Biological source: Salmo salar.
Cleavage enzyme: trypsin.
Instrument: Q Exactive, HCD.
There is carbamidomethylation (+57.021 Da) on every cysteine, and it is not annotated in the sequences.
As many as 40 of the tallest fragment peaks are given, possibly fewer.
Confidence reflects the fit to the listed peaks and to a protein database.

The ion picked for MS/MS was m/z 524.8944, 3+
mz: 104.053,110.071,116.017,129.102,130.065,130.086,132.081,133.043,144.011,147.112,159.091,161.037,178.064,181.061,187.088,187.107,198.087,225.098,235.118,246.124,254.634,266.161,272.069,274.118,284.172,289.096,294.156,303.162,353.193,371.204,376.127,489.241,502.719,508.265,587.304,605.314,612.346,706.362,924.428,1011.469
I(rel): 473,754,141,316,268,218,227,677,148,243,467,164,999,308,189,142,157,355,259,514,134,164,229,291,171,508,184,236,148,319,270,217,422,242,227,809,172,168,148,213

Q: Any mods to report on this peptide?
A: No, none to report.

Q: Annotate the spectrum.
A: 147.11 is y1, 284.17 is y2, 371.20 is y3, 508.27 is y4, 254.63 is y4²⁺, 605.31 is y5, 303.16 is y5²⁺, 706.36 is y6, 924.43 is y8, 1011.47 is y9, 289.10 is b2, 376.13 is b3, 129.10 is y1-H2O, 130.09 is y1-NH3, 266.16 is y2-H2O, 353.19 is y3-H2O, 246.12 is y4-NH3²⁺, 587.30 is y5-H2O, 294.16 is y5-H2O²⁺, 272.07 is b2-NH3, 133.04 is a1, 225.10 is internal HS, 235.12 is internal PH, 274.12 is internal SW, 104.05 is imm M, 110.07 is imm H, 159.09 is imm W

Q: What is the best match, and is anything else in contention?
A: CQSWSSMTPHSHK - near certain

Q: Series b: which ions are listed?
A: b2 and b3.

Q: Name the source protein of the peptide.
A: Plasminogen (plg, A0A1S3S8H0), residues 390 to 402.

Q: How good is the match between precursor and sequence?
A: Expected m/z 524.8943; deviation +0.3 ppm.

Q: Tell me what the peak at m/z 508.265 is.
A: The ion y4 accounts for m/z 508.265: the last 4 residues (HSHK), charge 1+.